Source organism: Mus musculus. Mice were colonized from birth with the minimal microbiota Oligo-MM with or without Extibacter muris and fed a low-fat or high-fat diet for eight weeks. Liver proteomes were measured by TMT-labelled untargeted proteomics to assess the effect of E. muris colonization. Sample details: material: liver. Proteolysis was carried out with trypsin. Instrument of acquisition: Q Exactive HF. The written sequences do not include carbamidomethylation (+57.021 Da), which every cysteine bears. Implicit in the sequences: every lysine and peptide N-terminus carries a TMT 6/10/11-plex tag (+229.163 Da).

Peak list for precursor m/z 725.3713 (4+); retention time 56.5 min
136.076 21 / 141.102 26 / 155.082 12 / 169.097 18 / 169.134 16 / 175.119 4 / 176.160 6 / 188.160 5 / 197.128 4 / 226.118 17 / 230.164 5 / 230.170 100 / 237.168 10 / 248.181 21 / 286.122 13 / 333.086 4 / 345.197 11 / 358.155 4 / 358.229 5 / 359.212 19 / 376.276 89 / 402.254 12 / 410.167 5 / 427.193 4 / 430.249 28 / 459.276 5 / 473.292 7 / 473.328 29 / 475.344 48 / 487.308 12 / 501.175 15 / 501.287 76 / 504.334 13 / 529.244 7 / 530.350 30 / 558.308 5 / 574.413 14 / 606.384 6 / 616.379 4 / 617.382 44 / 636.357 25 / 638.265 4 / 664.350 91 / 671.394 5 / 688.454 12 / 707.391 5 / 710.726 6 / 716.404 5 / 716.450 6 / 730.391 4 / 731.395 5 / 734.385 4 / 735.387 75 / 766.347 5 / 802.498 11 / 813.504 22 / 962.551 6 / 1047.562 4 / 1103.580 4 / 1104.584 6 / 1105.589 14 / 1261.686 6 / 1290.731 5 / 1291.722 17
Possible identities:
- EAAYAPPASGNQNHPGMYPVSGPK	99%
Elemental formula: C123[13C]8H198N32[15N]2O38S
Share of listed intensity explained: 70%
Bonds covered: 12 of 23
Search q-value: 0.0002
From protein: Lipoma-preferred partner homolog (Lpp, Q8BFW7)
Residues: 330-353
Taxon: Mus musculus
Neutral mass: 2897.456 Da
Order not shown by the fragments: P6-H14, P15-Y18
Assignments:
m/z 376.276: y1+
m/z 473.328: y2+
m/z 237.168: y2++
m/z 530.350: y3+
m/z 617.382: y4+
m/z 716.450: y5+
m/z 813.504: y6+
m/z 1261.686: y10+
m/z 359.212: b1+
m/z 430.249: b2+
m/z 501.287: b3+
m/z 664.350: b4+
m/z 735.387: b5+
m/z 402.254: a2+
m/z 473.292: a3+
m/z 636.357: a4+
m/z 707.391: a5+
m/z 141.102: AP-CO internal
m/z 155.082: PG internal
m/z 169.097: AP internal
m/z 169.134: PV-CO internal
m/z 197.128: PV internal
m/z 286.122: PGM internal
m/z 427.193: PASGN internal
m/z 136.076: imm. Y
m/z 230.170: cleaved tag